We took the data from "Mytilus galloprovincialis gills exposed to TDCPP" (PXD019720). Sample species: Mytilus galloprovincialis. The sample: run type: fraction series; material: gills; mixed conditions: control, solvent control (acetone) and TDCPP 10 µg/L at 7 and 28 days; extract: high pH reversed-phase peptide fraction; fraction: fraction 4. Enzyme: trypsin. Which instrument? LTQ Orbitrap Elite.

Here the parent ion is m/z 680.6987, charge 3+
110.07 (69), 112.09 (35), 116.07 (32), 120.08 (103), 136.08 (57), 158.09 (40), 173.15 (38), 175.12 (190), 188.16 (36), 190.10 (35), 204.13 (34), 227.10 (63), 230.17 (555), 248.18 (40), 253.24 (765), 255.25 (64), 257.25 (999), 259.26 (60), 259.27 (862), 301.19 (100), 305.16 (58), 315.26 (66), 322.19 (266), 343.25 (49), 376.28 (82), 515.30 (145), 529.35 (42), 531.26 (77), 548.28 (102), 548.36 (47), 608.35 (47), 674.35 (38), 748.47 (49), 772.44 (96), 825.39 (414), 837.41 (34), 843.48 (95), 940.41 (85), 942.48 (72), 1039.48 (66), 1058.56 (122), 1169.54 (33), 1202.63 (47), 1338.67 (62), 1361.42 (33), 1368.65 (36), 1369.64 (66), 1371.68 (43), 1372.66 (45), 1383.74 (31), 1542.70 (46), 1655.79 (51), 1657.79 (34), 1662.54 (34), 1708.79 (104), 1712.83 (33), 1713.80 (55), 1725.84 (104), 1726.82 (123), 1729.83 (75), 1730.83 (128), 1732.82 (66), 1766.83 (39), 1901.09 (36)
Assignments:
175.12: y1 +R
322.19: y2 +F
548.28: y4 +PE
825.39: y6 +YN
940.41: y7 +D
1039.48: y8 +V
343.25: b1 +[+229.1629]-I
515.30: b3 +GD
608.35: b7++
158.09: y1-NH3
305.16: y2-NH3
531.26: y4-NH3
315.26: a1
112.09: Imm-R-NH3
120.08: Imm-F
136.08: Imm-Y
230.17: tag ion
First choice: [+229.1629]-IGDK[+229.1629]EVDYNPEFR
Reliability: high
Mods: a TMT 6/10/11-plex tag on the N-terminus and a TMT 6/10/11-plex tag on K4 | Elemental formula: C86[13C]8H144N20[15N]2O28 | Mass error: +0.6 ppm | Explained intensity: 31% | Bond coverage: 8 of 12 | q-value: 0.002 | From protein: Dynein heavy chain, axonemal (MGAL_10B018576, A0A8B6FGA8) | Residues: 3469-3481 | Neutral mass: 2039.074 Da | Stretches of unproven order: G2-D3, K4-E5, Y8-N9, P10-E11